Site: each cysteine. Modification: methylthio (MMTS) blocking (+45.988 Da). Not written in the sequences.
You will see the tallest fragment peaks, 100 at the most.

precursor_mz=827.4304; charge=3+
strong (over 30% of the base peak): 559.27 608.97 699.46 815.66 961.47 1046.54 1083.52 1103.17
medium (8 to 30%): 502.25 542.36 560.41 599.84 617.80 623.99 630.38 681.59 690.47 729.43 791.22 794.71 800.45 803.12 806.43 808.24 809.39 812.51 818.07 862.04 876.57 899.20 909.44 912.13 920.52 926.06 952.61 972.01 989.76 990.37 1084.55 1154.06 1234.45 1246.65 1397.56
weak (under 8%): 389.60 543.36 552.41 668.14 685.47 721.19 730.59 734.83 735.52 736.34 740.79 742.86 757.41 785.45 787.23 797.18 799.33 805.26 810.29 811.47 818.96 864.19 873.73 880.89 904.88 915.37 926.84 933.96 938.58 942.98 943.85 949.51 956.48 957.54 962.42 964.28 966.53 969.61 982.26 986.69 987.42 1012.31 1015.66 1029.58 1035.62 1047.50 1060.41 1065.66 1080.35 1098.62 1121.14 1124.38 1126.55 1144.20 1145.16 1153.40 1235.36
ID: HSPSYYPTSTLYPSAVVAGIITR (near certain)
Mods: none
Calculated monoisotopic mass: 2479.2747 Da
Explained intensity: 55%
Bond coverage: 10 of 22
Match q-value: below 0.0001
Protein match: Apolipophorins (BEMITA_LOCUS5570, A0A9P0F084)
Protein's organism: Bemisia tabaci
Observed mass: 2479.269 Da
Residues whose order the peaks leave open: H1-L11, P13-S14, A15-V16
Matched peaks:
y4+	502.25
y11++ or y5-NH3+	542.36
y5+	559.27
y5+ M+1	560.41
b11-H2O++	608.97
b11++	617.80
y12++	623.99
y6+	630.38
b12-H2O++	690.47
b12++	699.46
y7+	729.43
y7+ M+1	730.59
b14++	791.22
b16++	876.57
b8-H2O+	915.37
b17++	926.06
b18-H2O++	952.61
b18++	961.47
b19++	990.37
b20++	1046.54
y11+	1083.52
y11+ M+1	1084.55
b21++	1103.17
b22++	1154.06
b11+	1234.45
b11+ M+1	1235.36
y12+	1246.65
b12+	1397.56

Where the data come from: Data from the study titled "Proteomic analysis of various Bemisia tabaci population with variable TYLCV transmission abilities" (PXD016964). Sample organism: Bemisia tabaci. Conditions of this sample: material: whole adult insects; medium: cotton seedlings. Peptides were produced with trypsin as the protease. Note that the instrument was LTQ Orbitrap Velos. Fragment masses are of low resolution, good to about 0.5 m/z.